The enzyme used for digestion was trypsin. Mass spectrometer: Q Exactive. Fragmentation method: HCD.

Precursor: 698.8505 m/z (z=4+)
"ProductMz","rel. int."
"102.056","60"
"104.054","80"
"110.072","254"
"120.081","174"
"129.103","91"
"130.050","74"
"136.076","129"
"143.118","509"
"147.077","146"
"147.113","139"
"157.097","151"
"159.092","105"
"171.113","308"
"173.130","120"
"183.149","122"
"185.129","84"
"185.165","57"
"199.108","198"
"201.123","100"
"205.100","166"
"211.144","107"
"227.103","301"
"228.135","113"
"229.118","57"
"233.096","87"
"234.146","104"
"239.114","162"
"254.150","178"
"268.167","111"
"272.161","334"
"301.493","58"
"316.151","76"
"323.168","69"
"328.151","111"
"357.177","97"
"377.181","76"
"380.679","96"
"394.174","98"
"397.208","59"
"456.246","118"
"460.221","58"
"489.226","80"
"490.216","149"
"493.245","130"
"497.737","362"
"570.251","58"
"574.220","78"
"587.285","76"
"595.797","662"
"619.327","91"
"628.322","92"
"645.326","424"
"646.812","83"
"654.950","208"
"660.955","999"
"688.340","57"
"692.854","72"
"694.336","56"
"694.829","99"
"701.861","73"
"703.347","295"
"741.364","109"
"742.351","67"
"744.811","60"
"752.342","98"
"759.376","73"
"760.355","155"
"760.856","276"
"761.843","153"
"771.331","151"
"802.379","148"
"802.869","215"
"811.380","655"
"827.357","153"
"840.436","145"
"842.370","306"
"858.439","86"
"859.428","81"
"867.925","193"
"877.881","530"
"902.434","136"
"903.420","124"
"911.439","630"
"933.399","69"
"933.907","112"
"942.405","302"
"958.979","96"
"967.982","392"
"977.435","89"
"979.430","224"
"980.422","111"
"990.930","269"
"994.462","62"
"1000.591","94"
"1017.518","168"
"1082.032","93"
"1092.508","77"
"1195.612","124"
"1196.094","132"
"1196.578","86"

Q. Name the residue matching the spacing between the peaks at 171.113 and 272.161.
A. Delta = 101.048; match: threonine (T) (residue mass 101.048).

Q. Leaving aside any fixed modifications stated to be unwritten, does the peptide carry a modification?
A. Yes, it bears deamidation on N21 and carbamidomethylation on C23.

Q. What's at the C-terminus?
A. Arginine (R).

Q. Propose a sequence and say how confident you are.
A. GLTMGGLEVISITDNTPVPHN[Deamidated]GC[Carbamidomethyl]RPR [0.99]

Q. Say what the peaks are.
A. imm E at 102.06, imm M at 104.05, imm H at 110.07, a2 at 143.12, b2 at 171.11, internal IS-CO at 173.13, internal TP at 199.11, internal IS at 201.12, internal TM-CO at 205.10, internal GGL at 228.14, internal EV at 229.12, internal TM at 233.10, b3-H2O at 254.15, b3 at 272.16, y5^2 at 323.17, internal GGLE at 357.18, y6^2 at 380.68, b5 at 460.22, y8-NH3^2 at 489.23, y8^2 at 497.74, y10-NH3^2 at 587.29, y10^2 at 595.80, y5 at 645.33, y12-NH3^2 at 694.83, y12^2 at 703.35, b8-H2O at 741.36, y13-NH3^2 at 752.34, b8 at 759.38, y6 at 760.36, y13^2 at 760.86, y14-H2O^2 at 802.38, y14-NH3^2 at 802.87, y14^2 at 811.38, b9-H2O at 840.44, b9 at 858.44, y15^2 at 867.93, y16-H2O^2 at 902.43, y16^2 at 911.44, y17-H2O^2 at 958.98, y17^2 at 967.98, y8-NH3 at 977.44, y8 at 994.46, y18^2 at 1017.52, y19^2 at 1082.03, y22^2 at 1195.61